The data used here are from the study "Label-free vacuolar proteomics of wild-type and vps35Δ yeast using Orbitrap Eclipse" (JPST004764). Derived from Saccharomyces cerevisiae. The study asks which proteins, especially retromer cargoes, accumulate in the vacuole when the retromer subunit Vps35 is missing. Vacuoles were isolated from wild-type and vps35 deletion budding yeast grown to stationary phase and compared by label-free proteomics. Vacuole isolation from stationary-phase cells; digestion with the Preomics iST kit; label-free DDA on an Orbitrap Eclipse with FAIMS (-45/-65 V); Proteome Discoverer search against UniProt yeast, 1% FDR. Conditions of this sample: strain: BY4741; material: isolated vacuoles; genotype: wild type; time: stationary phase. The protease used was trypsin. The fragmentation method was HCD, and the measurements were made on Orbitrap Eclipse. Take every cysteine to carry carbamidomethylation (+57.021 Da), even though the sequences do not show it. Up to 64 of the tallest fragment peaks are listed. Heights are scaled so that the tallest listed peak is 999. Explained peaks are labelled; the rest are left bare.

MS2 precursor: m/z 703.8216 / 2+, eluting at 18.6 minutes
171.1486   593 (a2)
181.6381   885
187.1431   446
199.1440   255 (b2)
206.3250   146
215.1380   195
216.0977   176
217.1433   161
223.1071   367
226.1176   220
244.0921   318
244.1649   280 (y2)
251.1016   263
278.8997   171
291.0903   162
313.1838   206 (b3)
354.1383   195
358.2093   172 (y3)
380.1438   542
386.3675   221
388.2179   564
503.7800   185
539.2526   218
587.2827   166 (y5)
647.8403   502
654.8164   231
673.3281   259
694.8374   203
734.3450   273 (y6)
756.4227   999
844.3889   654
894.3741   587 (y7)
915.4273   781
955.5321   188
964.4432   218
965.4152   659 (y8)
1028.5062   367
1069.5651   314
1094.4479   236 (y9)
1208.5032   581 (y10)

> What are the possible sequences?
VVNEACFDNNPK
Estimated confidence: 0.99